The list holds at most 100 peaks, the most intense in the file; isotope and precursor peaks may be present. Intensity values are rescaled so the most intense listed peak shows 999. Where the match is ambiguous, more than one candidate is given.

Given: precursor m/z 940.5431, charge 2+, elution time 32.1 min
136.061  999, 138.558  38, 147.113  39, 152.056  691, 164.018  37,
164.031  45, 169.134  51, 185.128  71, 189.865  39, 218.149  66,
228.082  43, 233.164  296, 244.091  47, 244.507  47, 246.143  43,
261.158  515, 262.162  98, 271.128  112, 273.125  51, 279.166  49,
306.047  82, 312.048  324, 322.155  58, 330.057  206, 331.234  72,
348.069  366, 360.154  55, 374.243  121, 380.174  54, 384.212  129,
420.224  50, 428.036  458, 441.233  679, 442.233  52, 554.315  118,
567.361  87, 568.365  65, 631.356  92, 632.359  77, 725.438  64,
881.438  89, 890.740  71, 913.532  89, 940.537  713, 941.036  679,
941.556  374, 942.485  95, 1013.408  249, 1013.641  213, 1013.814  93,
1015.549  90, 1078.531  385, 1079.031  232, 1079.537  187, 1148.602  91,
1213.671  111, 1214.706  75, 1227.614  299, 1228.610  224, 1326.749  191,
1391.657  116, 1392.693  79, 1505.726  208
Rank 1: (fo)-ELLGIIGDKPITAAELAK
Assignment confidence: 90%
Not ruled out: nothing close
Calculated mass: 1879.0666 Da
Error: +2.7 ppm
Bond coverage: 9 of 17
Protein's organism: Caulobacter vibrioides
Residues the ladder does not order: E1-L2, G7-K9, P10-E15
Marked peaks: [(940.54, "precursor^2"), (941.04, "precursor^2 iso1"), (441.23, "b4"), (1326.75, "y13"), (384.21, "b3"), (554.32, "b5"), (271.13, "b2"), (1213.67, "y12"), (631.36, "b12-NH3^2"), (913.53, "y9"), (331.23, "y3"), (218.15, "y2"), (442.23, "b4 iso1"), (147.11, "y1")]

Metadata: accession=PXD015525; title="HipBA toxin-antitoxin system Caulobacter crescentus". The sample was taken from Caulobacter vibrioides NA1000. Sample details: strain: NA1000; material: cells; genotype: wild type; time: exponential phase; medium: PYE; extract: SCX fraction, IMAC phosphopeptide enrichment. The protein sample was treated with trypsin for digestion. Instrument = Q Exactive; fragmentation = HCD.